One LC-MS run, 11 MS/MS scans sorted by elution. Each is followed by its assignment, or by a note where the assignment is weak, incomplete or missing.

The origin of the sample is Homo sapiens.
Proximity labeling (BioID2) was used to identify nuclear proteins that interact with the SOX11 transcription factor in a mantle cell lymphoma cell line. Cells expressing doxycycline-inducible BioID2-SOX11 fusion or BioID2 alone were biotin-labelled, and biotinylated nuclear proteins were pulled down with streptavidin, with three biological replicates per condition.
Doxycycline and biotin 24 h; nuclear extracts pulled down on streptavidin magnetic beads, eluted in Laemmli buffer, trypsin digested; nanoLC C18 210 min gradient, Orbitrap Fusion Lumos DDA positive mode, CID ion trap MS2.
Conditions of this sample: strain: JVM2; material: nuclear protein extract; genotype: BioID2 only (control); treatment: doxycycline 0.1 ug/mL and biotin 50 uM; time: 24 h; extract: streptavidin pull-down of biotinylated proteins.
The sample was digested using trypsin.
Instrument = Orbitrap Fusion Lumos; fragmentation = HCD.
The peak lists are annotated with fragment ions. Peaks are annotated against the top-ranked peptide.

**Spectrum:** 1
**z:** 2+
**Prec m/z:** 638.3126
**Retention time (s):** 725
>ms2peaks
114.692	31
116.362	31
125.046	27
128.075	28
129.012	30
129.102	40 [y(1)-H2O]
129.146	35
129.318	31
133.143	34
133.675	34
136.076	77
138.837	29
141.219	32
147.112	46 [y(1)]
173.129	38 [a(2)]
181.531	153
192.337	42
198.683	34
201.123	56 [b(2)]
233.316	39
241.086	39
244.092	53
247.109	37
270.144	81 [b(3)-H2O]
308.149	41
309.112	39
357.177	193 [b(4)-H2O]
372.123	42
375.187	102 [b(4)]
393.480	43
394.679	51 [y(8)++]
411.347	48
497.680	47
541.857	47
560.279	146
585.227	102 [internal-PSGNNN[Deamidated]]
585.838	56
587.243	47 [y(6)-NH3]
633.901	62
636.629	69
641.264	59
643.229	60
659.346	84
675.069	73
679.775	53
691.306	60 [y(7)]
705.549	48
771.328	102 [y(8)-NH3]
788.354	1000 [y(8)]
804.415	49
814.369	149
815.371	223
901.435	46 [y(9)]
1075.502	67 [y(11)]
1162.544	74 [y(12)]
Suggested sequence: ISSSLPSGNNN[Deamidated]GK [likely]; ISSSLPSGNN[Deamidated]NGK [unlikely]; ISSSLPSGN[Deamidated]NNGK [unlikely]

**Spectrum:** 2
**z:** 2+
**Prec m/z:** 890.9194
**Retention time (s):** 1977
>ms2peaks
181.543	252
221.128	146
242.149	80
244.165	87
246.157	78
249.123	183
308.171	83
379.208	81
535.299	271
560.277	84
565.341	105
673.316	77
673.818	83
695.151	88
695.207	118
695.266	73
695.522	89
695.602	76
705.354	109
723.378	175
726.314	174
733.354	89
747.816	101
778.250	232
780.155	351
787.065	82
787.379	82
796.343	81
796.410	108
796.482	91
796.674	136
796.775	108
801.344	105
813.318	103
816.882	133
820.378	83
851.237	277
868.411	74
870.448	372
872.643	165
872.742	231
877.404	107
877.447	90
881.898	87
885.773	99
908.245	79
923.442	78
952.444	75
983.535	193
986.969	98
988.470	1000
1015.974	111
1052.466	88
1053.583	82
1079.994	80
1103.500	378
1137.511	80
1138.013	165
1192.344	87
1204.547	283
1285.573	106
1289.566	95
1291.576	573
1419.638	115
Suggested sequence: no reliable match

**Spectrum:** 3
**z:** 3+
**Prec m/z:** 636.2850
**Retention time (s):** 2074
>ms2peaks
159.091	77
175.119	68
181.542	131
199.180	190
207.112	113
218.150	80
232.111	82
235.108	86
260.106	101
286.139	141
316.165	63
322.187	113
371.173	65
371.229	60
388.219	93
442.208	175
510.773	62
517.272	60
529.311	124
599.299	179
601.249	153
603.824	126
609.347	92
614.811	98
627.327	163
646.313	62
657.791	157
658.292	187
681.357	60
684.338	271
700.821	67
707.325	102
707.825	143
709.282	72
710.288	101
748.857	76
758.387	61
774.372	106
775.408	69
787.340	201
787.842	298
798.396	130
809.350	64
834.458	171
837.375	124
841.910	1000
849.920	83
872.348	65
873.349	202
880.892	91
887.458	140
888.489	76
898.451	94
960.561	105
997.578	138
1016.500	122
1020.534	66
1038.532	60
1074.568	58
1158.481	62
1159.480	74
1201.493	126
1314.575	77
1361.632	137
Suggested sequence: unknown

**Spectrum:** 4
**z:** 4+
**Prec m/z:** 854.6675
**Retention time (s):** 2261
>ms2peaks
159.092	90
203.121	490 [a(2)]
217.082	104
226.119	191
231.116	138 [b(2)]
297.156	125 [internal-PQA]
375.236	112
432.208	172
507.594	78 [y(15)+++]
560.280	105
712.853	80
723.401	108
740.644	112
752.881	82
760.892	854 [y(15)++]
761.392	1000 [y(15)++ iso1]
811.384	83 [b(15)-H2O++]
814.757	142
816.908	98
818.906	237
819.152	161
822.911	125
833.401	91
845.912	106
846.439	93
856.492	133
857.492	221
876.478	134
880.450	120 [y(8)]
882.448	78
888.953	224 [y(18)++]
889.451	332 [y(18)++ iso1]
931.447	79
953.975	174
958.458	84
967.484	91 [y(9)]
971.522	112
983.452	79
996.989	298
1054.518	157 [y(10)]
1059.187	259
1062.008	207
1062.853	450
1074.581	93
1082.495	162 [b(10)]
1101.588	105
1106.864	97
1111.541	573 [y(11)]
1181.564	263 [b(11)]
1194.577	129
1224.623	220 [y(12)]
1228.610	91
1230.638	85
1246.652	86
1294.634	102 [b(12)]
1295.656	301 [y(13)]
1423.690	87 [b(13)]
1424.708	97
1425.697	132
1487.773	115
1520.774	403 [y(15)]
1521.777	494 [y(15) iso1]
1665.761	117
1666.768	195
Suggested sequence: VMSNLVEHN[Deamidated]GVLESEAGQPQALGSSGTC[Carbamidomethyl]SSLKK [likely]; VMSN[Deamidated]LVEHNGVLESEAGQPQALGSSGTC[Carbamidomethyl]SSLKK [unlikely]

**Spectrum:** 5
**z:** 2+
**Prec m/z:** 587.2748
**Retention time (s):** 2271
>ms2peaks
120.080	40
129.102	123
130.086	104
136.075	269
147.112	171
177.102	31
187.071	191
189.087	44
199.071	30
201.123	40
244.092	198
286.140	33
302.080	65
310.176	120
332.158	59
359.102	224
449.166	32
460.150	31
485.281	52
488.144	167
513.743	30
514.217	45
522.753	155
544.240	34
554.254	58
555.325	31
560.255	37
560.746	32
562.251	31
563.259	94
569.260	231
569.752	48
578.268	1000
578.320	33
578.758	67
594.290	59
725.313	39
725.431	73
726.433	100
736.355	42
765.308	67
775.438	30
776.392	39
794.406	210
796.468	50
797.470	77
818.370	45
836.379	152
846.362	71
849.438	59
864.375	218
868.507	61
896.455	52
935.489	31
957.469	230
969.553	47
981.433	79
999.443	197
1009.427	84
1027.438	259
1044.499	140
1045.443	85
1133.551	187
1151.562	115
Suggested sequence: unknown

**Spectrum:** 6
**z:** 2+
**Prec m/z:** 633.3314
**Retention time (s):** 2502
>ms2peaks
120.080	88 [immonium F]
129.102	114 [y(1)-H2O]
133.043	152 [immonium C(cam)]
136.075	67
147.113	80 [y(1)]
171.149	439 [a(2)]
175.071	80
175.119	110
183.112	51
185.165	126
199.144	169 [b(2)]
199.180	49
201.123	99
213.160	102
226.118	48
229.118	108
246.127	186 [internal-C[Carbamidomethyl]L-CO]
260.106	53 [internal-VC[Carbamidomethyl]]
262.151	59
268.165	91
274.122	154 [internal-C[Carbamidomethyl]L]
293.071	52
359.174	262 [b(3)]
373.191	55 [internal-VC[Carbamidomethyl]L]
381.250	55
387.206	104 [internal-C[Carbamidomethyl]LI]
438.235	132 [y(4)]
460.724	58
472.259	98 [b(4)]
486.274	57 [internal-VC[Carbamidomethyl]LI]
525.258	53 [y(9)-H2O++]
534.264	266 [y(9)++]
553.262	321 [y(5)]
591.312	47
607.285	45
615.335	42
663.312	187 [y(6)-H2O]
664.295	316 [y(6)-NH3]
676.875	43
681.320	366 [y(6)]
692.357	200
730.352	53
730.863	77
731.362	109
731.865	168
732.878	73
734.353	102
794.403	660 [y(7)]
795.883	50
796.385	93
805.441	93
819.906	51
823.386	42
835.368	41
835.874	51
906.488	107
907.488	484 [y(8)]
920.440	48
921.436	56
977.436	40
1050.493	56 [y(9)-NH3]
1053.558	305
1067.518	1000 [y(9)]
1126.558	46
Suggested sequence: VVC[Carbamidomethyl]LIQN[Deamidated]GSFK [confident]
Mods: carbamidomethylation on C3 and deamidation on N7
Molecular formula: C56H92N14O17S
Bonds covered: 7 of 10

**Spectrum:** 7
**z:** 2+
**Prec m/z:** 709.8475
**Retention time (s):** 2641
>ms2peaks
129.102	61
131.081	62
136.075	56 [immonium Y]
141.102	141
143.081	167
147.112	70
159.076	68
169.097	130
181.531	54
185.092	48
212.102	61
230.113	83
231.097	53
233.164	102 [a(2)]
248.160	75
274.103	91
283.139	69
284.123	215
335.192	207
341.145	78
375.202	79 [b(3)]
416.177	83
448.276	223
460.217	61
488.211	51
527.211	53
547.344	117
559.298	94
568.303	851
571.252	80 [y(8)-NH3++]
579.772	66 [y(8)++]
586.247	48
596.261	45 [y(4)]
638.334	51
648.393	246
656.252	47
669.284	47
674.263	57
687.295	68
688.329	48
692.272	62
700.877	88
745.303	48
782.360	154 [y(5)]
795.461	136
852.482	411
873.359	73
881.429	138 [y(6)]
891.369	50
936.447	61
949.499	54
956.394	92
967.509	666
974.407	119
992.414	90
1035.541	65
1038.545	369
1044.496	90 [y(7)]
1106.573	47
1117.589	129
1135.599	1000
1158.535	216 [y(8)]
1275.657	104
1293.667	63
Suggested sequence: FINYVK[Carboxymethyl]NC[Carbamidomethyl]FR [possible]

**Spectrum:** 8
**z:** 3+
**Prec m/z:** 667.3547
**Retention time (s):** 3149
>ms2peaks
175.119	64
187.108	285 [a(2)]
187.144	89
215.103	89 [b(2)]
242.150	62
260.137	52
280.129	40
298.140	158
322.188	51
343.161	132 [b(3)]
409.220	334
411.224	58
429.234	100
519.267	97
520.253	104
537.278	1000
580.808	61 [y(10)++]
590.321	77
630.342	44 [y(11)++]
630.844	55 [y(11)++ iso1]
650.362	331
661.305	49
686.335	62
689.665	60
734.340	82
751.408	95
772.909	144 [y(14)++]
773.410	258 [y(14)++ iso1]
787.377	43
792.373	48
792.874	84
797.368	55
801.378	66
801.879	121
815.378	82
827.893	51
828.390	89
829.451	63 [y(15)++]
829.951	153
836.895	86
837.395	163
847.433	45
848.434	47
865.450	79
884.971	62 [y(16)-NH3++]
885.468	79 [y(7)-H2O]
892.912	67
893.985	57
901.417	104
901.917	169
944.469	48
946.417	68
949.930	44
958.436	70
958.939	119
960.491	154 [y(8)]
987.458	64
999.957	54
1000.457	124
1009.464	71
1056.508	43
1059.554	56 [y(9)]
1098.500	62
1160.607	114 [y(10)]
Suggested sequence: DVQIGDIVTVGEC[Carbamidomethyl]R[Methyl]PLSK [unlikely]; DVQIGDIVTVGE[Methyl]C[Carbamidomethyl]RPLSK [unlikely]

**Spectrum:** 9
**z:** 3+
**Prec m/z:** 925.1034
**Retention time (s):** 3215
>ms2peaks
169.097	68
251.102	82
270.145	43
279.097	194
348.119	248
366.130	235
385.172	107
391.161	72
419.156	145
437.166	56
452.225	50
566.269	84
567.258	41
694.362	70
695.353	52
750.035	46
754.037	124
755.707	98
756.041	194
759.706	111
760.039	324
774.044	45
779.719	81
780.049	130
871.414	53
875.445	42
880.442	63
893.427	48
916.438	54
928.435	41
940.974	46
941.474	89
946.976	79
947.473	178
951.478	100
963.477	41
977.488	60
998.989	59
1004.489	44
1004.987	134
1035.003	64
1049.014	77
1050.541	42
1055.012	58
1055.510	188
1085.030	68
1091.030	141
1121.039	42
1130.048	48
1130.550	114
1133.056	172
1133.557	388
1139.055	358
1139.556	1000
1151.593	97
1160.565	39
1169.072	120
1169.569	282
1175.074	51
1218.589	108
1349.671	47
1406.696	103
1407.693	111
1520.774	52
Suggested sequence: no peptide assigned

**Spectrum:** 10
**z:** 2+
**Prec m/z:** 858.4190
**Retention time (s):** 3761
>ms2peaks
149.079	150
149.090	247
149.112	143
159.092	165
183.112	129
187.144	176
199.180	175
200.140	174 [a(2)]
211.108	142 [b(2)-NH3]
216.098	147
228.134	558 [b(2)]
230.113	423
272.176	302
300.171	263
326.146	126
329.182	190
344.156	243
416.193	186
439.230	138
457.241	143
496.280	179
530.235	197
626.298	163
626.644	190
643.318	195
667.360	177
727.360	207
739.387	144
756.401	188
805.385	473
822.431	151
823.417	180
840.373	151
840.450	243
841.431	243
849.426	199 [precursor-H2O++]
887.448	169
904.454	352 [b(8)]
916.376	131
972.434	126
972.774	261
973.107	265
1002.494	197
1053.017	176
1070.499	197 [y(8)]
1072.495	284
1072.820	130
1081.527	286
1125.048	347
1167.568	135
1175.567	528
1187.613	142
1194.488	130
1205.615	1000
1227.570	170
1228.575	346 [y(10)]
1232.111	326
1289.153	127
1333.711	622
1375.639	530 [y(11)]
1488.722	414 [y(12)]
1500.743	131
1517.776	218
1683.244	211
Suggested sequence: QVIFSAEQ[Deamidated]TYELMR [unlikely]

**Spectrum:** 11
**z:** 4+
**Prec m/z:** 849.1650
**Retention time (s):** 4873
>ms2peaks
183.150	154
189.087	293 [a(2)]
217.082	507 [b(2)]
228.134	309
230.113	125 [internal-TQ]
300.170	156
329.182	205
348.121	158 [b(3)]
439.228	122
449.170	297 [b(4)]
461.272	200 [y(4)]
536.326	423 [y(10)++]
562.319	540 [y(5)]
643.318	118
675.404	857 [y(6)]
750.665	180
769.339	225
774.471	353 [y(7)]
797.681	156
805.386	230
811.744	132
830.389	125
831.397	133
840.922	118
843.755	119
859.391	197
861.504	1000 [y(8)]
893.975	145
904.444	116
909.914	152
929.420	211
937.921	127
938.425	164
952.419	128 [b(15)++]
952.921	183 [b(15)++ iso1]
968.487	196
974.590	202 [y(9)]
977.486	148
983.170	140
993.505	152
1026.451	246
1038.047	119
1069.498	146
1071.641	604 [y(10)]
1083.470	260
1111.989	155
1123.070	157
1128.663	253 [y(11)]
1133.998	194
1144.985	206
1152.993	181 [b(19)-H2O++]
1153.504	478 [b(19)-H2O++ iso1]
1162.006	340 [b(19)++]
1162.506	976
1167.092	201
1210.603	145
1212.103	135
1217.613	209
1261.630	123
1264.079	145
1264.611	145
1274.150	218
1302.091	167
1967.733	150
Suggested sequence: SEMTPEELQK[Carboxymethyl]REEEEFNTGPLSVLTQSVK [unlikely]